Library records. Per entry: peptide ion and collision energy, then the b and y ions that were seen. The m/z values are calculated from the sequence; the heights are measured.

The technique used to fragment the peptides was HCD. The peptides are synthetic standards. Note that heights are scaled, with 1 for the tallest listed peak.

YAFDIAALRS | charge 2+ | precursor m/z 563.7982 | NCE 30
235.108 , 0.890 [b2]
262.151 , 0.070 [y2]
315.700 , 0.030 [y6²⁺]
375.235 , 0.100 [y3]
382.176 , 0.070 [b3]
446.272 , 0.340 [y4]
446.748 , 0.030 [y8²⁺]
497.203 , 0.240 [b4]
511.277 , 0.020 [b9²⁺]
517.309 , 1.000 [y5]
610.287 , 0.040 [b5]
630.393 , 0.530 [y6]
745.420 , 0.690 [y7]
892.489 , 0.950 [y8]
963.526 , 0.270 [y9]

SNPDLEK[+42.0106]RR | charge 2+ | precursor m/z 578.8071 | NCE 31
175.119 , 0.150 [y1]
202.082 , 0.200 [b2]
315.688 , 0.020 [y4²⁺]
372.230 , 1.000 [y5²⁺]
414.162 , 0.020 [b4]
429.743 , 0.010 [y6²⁺]
478.270 , 0.540 [y7²⁺]
501.326 , 0.100 [y3]
535.291 , 0.060 [y8²⁺]
630.368 , 0.020 [y4]
656.289 , 0.010 [b6]
743.452 , 0.030 [y5]
858.479 , 0.020 [y6]
955.532 , 0.060 [y7]
982.495 , 0.080 [b8]

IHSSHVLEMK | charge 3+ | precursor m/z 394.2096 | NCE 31
147.113 , 0.710 [y1]
251.150 , 0.530 [b2]
278.153 , 1.000 [y2]
281.640 , 0.310 [b5²⁺]
310.178 , 0.040 [y5²⁺]
331.174 , 0.400 [b6²⁺]
338.182 , 0.060 [b3]
378.707 , 0.350 [y6²⁺]
407.196 , 0.310 [y3]
422.223 , 0.060 [y7²⁺]
425.214 , 0.050 [b4]
452.238 , 0.150 [b8²⁺]
465.739 , 0.230 [y8²⁺]
520.280 , 0.690 [y4]
534.269 , 0.450 [y9²⁺]
562.273 , 0.460 [b5]
661.342 , 0.160 [b6]
843.439 , 0.110 [y7]
930.471 , 0.130 [y8]

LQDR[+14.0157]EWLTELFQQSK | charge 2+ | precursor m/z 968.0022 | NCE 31
147.113 , 0.120 [y1]
234.145 , 0.530 [y2]
362.203 , 0.310 [y3]
490.262 , 0.390 [y4]
593.299 , 0.470 [b9²⁺]
637.330 , 0.520 [y5]
649.841 , 0.220 [b10²⁺]
656.336 , 0.120 [b5]
723.375 , 0.070 [b11²⁺]
750.414 , 0.300 [y6]
787.404 , 0.070 [b12²⁺]
789.917 , 0.450 [y12²⁺]
842.416 , 0.250 [b6]
879.457 , 0.090 [y7]
894.949 , 0.100 [b14²⁺]
955.500 , 0.360 [b7]
980.505 , 0.210 [y8]
1056.547 , 0.240 [b8]
1185.590 , 1.000 [b9]
1298.674 , 0.900 [b10]
1445.742 , 0.880 [b11]
1573.801 , 0.690 [b12]
1701.859 , 0.270 [b13]

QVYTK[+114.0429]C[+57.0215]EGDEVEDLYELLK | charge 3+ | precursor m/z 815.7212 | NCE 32
147.113 , 0.300 [y1]
228.134 , 0.320 [b2]
260.197 , 0.280 [y2]
373.281 , 0.280 [y3]
391.198 , 0.080 [b3]
502.324 , 0.310 [y4]
665.387 , 0.450 [y5]
778.471 , 0.310 [y6]
893.498 , 0.620 [y7]
977.459 , 0.100 [y15²⁺]
1022.540 , 1.000 [y8]
1027.983 , 0.060 [y16²⁺]
1109.515 , 0.090 [y17²⁺]
1121.609 , 0.350 [y9]
1250.651 , 0.120 [y10]
1365.678 , 0.080 [y11]
1422.700 , 0.180 [y12]
1551.742 , 0.080 [y13]
1711.773 , 0.100 [y14]

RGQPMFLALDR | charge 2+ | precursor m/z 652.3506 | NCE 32
175.119 , 1.000 [y1]
214.130 , 0.030 [b2]
285.644 , 0.010 [b5²⁺]
290.146 , 0.040 [y2]
342.188 , 0.090 [b3]
359.179 , 0.050 [b6²⁺]
403.230 , 0.030 [y3]
415.721 , 0.060 [b7²⁺]
451.239 , 0.040 [b8²⁺]
474.267 , 0.060 [y4]
481.760 , 0.040 [y8²⁺]
570.282 , 0.060 [b5]
587.351 , 0.050 [y5]
717.350 , 0.130 [b6]
734.420 , 0.040 [y6]
830.434 , 0.120 [b7]
865.460 , 0.020 [y7]
901.471 , 0.190 [b8]
962.513 , 0.170 [y8]
1014.555 , 0.080 [b9]
1090.571 , 0.040 [y9]
1129.582 , 0.600 [b10]
1147.593 , 0.190 [y10]

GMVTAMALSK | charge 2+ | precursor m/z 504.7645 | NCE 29
147.113 , 0.050 [y1]
189.069 , 0.560 [b2]
234.145 , 0.130 [y2]
288.138 , 0.130 [b3]
347.229 , 0.100 [y3]
361.199 , 0.030 [y7²⁺]
389.185 , 0.060 [b4]
410.733 , 0.030 [y8²⁺]
418.266 , 0.110 [y4]
549.307 , 0.210 [y5]
620.344 , 0.480 [y6]
721.391 , 1.000 [y7]
820.460 , 0.490 [y8]

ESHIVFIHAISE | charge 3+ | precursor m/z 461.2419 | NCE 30
148.060 , 0.820 [y1]
217.082 , 0.320 [b2]
235.092 , 0.310 [y2]
354.141 , 0.280 [b3]
467.225 , 0.180 [b4]
482.256 , 1.000 [b8²⁺]
517.775 , 0.810 [b9²⁺]
566.293 , 0.110 [b5]
574.317 , 0.070 [b10²⁺]
617.833 , 0.070 [b11²⁺]
713.362 , 0.170 [b6]
816.425 , 0.040 [y7]
826.446 , 0.290 [b7]
1034.542 , 0.030 [b9]

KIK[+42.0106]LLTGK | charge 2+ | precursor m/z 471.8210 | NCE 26
147.113 , 0.294 [y1]
204.134 , 0.529 [y2]
242.186 , 0.082 [b2]
305.182 , 0.412 [y3]
351.231 , 0.024 [y6²⁺]
370.257 , 0.012 [b6²⁺]
407.773 , 0.118 [y7²⁺]
412.292 , 0.118 [b3]
418.266 , 0.200 [y4]
525.376 , 0.165 [b4]
531.350 , 0.329 [y5]
638.460 , 0.294 [b5]
701.456 , 1.000 [y6]
739.508 , 0.223 [b6]
796.529 , 0.188 [b7]
814.540 , 0.929 [y7]